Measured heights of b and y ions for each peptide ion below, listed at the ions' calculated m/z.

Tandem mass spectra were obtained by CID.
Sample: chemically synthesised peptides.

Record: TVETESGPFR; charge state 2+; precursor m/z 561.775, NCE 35
175.119=4 = y1
201.123=18 = b2
330.166=8 = b3
419.240=14 = y3
431.214=7 = b4
461.717=14 = y8(2+)
476.262=29 = y4
511.251=3 = y9(2+)
647.288=7 = b6
692.336=16 = y6
704.310=4 = b7
793.384=36 = y7
922.427=100 = y8
948.431=3 = b9

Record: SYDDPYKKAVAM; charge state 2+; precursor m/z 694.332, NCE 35
221.095=22 = y2
251.103=41 = b2
320.164=5 = y3
366.130=32 = b3
391.201=5 = y4
405.731=14 = y7(2+)
435.187=11 = b7(2+)
454.257=100 = y8(2+)
481.157=65 = b4
499.235=14 = b8(2+)
511.771=41 = y9(2+)
519.296=24 = y5
534.753=27 = b9(2+)
569.284=32 = y10(2+)
578.209=14 = b5
584.288=84 = b10(2+)
619.806=92 = b11(2+)
647.391=19 = y6
650.816=62 = y11(2+)
741.273=11 = b6
810.454=8 = y7
869.368=19 = b7
907.507=86 = y8
997.463=16 = b8
1022.534=8 = y9
1068.500=22 = b9
1137.561=8 = y10
1167.568=27 = b10

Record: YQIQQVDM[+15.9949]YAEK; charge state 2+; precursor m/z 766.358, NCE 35
276.155=7 = y2
292.129=75 = b2
347.193=11 = y3
405.213=28 = b3
510.256=17 = y4
533.272=17 = b4
564.255=2 = y9(2+)
620.798=26 = y10(2+)
657.291=30 = y5
661.330=20 = b5
684.827=8 = y11(2+)
760.399=1 = b6
772.318=19 = y6
871.387=59 = y7
875.426=12 = b7
999.445=80 = y8
1022.461=7 = b8
1127.504=78 = y9
1185.525=10 = b9
1240.588=100 = y10
1256.562=12 = b10
1368.646=1 = y11
1385.604=12 = b11